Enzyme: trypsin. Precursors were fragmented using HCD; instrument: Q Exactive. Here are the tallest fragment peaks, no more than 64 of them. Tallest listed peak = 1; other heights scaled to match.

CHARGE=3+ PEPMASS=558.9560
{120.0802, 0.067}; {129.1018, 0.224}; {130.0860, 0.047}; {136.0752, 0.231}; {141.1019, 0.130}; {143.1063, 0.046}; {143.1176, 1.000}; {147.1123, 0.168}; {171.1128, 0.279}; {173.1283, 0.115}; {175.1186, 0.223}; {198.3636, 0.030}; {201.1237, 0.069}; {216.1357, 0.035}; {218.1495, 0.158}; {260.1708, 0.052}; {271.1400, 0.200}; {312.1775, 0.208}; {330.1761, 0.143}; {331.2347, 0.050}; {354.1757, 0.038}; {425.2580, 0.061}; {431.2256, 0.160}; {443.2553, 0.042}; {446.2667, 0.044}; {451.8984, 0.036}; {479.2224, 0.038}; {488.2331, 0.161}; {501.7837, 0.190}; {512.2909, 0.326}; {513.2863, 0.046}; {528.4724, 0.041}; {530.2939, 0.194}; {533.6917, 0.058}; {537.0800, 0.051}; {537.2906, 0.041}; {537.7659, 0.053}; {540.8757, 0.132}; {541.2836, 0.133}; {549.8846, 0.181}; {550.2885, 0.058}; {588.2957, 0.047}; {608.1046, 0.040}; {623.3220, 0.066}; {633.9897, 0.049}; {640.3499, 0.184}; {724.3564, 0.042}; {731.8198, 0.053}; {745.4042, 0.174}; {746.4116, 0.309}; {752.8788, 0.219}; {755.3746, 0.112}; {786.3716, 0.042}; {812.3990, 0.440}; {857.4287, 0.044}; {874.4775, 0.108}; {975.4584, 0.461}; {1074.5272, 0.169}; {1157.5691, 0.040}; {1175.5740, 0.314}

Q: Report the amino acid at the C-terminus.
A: R, that is, arginine.

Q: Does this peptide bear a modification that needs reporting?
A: Yes. Modification list: a diglycine remnant of ubiquitin on K4.

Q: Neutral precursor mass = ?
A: 1673.846 Da, found by subtracting 1.00728 from the m/z and multiplying the difference by 3.

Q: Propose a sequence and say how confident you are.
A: AVSK(gg)TVYGDQSLHR, high

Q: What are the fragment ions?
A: y1 175.1186, y2 312.1775, y3 425.2580, y4 512.2909, y5 640.3499, y6 755.3746, y7 812.3990, y8 975.4584, y8^2 488.2331, y9 1074.5272, y9^2 537.7659, y10 1175.5740, y10^2 588.2957, y12^2 752.8788, b2 171.1128, y5-NH3 623.3220, y8-H2O^2 479.2224, y10-H2O 1157.5691, a2 143.1176, int TV-CO 173.1283, int TV 201.1237, int SK(gg) 330.1761, int SK(gg)T 431.2256, int VSK(gg)T 530.2939, immonium Y 136.0752

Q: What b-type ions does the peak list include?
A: b2.

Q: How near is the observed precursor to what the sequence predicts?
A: The calculated value is m/z 558.9568, and the resulting error is -1.4 ppm.